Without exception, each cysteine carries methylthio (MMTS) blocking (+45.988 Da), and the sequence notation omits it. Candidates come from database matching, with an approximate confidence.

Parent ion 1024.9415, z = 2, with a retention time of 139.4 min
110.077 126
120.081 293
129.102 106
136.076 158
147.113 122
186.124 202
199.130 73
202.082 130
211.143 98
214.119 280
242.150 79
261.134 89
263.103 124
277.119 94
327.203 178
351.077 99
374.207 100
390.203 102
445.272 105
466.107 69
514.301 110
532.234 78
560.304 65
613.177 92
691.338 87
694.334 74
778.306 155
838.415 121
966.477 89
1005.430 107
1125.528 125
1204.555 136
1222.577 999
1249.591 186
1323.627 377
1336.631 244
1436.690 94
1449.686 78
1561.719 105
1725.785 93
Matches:
1) FDSNCITPGTEFMDNLAK 0.99
Modifications: only the fixed ones
Precursor error: -0.2 ppm
Share of listed intensity explained: 54%
Taxon: Gallus gallus
Neutral mass: 2047.868 Da
Order not shown by the fragments: F1-D2, S3-C5, G9-E11, N15-A17
Ion assignments:
1222.577  y(11)
1323.627  y(12)
120.081  imm F
1204.555  y(11)-H2O
202.082  internal SN
1125.528  y(10)
263.103  b(2)
147.113  y(1)
838.415  y(7)
129.102  y(1)-H2O
445.272  y(4)
351.077  internal SNC
277.119  internal EF
1436.690  y(13)
613.177  b(5)
691.338  y(6)
466.107  internal DSNC
560.304  y(5)

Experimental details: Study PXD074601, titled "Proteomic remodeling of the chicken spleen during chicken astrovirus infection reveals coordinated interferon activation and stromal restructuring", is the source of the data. The sample derives from Gallus gallus. Conditions of this sample: strain: specific-pathogen-free White Leghorn; material: spleen; time: 4 days post-infection. Digested with trypsin. Instrument | Q Exactive.